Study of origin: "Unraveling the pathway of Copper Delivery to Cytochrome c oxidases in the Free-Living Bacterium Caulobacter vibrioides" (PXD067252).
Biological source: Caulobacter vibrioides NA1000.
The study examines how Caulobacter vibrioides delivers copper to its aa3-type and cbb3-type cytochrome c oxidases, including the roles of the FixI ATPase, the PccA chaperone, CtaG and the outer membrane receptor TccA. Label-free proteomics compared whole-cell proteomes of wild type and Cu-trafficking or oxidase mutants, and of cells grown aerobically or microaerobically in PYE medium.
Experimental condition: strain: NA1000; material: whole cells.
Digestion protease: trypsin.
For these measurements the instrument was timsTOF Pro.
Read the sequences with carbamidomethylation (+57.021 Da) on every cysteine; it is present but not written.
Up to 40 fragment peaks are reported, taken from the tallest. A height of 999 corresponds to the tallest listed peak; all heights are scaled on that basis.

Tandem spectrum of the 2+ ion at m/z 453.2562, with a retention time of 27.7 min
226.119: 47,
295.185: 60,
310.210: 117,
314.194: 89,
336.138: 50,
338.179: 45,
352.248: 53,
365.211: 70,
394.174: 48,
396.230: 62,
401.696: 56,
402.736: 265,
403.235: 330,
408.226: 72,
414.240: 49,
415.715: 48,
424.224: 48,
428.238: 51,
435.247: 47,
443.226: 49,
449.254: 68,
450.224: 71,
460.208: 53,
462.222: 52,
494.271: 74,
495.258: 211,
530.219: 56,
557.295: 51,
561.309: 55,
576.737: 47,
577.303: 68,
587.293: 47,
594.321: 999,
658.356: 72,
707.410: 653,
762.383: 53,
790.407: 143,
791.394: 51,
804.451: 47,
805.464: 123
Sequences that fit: {"TPIVSNFK": "almost certain"}
Monoisotopic mass: 904.5018 Da
Precursor mass error: -4.4 ppm
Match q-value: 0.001
Protein: DNA-directed RNA polymerase subunit beta' (rpoC, Q9AAU1)
Protein positions: 753-760
Peptide ends: one end was not made by the enzyme
Order not shown by the fragments: N6-K8
Marked peaks: 594.321 (y5), 707.410 (y6), 402.736 (y7^2), 495.258 (y4), 658.356 (internal PIVSNF), 408.226 (y3), 577.303 (y5-17)